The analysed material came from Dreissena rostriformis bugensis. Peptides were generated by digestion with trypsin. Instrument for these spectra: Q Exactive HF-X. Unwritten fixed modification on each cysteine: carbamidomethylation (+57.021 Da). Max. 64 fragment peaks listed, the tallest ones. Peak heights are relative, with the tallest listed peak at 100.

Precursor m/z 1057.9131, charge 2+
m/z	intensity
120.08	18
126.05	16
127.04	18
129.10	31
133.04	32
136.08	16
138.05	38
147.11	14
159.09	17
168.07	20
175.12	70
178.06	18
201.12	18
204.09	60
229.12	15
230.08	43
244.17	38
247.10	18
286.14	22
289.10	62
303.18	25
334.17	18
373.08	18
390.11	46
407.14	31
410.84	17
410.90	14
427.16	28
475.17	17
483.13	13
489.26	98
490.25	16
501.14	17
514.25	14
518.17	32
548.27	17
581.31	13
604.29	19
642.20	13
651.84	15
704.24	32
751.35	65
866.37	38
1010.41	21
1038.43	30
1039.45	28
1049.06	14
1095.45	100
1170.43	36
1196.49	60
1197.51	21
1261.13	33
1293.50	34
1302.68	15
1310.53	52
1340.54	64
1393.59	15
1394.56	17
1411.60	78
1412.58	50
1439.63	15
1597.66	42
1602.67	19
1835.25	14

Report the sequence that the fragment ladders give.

The precursor appears at m/z 1057.9131 with charge 2+; its neutral mass is 2113.812 Da.

y ions read from the C-terminal end; the starting point is water plus a proton (19.018):
y1 175.12: +156.10 = R
y2 303.18: +128.06 = Q
y3 489.26: +186.08 = W
y4 604.29: +115.03 = D
y5 751.35: +147.06 = F
y6 866.37: +115.02 = D
y8 1038.43: +172.06 = a gap that could be D + G
y9 1095.45: +57.02 = G
y10 1196.49: +101.04 = T
y11 1310.53: +114.04 = N
y13 1597.66: +287.13 = a gap that could be M + R, or T + W
Step from the final y ion to the whole peptide (MH+): 517.16 = an unresolved gap

We read the b series from the N-terminus, starting from a proton (1.007):
b2 230.08: +229.07 = a gap that could be D + N
b3 390.11: +160.03 = C(+57.02)
b4 518.17: +128.06 = Q
b5 704.24: +186.07 = W

Across the two ladders, b 704.24 to the complement of y 1310.53: 101.06 = T

These steps get as far as {229.07}CQWTNTG{172.06}DFDWQR, leaving the gaps open.

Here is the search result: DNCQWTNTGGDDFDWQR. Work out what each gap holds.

229.07: DN, 229.070 by calculation
172.06: GD, 172.048 by calculation
Its calculated mass is 2113.818 Da, and the precursor gives 2113.812.

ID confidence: high, 99%
Explained peaks: 120.08 is imm. F, 133.04 is imm. C(cam), 159.09 is imm. W, 175.12 is y1+, 230.08 is b2+, 289.10 is internal CQ, 303.18 is y2+, 373.08 is b3-NH3+, 390.11 is b3+, 475.17 is internal CQW, 489.26 is y3+, 501.14 is b4-NH3+, 518.17 is b4+, 604.29 is y4+, 704.24 is b5+, 751.35 is y5+, 866.37 is y6+, 1038.43 is y8+, 1095.45 is y9+, 1196.49 is y10+, 1293.50 is y11-NH3+, 1310.53 is y11+, 1393.59 is y12-H2O+, 1394.56 is y12-NH3+, 1411.60 is y12+, 1597.66 is y13+